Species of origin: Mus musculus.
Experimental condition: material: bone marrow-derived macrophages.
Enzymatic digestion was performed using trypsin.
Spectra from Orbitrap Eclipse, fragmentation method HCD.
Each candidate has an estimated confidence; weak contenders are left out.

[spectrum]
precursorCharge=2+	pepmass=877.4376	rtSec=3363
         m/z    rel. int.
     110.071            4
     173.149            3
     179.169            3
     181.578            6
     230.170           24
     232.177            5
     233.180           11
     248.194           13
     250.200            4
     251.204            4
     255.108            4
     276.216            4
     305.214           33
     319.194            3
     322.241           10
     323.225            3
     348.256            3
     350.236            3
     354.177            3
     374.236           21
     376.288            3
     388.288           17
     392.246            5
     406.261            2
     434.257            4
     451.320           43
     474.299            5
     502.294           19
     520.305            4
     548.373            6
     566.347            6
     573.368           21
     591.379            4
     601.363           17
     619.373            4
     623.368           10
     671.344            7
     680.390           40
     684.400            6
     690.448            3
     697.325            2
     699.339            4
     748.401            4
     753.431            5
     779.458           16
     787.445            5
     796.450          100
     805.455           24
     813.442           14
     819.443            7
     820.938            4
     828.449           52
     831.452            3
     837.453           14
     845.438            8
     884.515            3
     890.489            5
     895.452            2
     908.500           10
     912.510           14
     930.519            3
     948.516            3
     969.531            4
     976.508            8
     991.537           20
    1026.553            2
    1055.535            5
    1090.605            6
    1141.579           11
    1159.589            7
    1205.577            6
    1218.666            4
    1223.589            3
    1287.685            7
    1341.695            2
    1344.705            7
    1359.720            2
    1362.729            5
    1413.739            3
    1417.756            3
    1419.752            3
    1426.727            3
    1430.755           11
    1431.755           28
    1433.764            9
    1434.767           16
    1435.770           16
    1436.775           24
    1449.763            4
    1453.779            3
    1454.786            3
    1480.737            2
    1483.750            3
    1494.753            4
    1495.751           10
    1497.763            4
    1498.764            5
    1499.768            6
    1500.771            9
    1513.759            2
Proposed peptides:
- [TMTpro]-S[Phospho]QVM[Oxidation]EVGGDK[TMTpro], 99%
Mass error: -0.5 ppm
Bonds covered: 7 of 9
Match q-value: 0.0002
From protein: MKI67 FHA domain-interacting nucleolar phosphoprotein (Nifk, Q91VE6)
Protein's organism: Mus musculus
Precursor neutral mass: 1752.861 Da
Stretches of unproven order: S1-V3
Ion assignments:
451.320: y1
566.347: y2
623.368: y3
680.390: y4
779.458: y5
908.500: y6
1055.535: y7
699.339: b3
890.489: y6-H2O
991.537: y7-CH4SO
1090.605: y8-CH4SO
1218.666: y9-CH4SO
502.294: b2-H3PO4
601.363: b3-H3PO4
748.401: b4-H3PO4
976.508: b6-H3PO4
1205.577: b9-H3PO4
671.344: a3
828.449: precursor-H3PO4 2+
845.438: precursor-CH4SO 2+
305.214: tag ion